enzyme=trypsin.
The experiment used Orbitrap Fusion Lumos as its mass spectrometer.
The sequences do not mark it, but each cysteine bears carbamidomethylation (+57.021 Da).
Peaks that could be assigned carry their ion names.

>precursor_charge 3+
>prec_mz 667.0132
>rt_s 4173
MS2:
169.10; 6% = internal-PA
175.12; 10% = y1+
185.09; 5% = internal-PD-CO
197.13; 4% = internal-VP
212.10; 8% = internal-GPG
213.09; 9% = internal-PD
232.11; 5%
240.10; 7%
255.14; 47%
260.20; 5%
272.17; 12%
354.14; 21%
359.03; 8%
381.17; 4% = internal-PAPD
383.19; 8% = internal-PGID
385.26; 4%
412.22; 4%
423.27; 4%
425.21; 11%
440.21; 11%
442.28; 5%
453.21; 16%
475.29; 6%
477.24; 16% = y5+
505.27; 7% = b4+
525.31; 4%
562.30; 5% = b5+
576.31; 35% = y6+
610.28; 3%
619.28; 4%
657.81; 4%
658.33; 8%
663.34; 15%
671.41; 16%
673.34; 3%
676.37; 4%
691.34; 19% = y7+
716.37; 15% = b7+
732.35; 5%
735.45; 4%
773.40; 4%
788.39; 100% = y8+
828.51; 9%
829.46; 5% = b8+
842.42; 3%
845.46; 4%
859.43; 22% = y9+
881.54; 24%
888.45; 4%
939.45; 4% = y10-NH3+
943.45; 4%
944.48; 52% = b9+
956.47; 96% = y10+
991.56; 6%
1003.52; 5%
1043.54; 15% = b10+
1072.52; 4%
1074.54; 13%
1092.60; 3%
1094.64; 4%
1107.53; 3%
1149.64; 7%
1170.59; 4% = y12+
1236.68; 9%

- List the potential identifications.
  KNYVGPGIDVPAPDVGTSGR, firm

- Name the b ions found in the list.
  b4, b5, b7, b8, b9 and b10.

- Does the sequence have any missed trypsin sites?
  Yes, 1; the enzyme did not cut after K1.

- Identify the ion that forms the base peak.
  m/z 788.39 is labelled y8+, which refers to the last 8 residues (PDVGTSGR), charge 1+.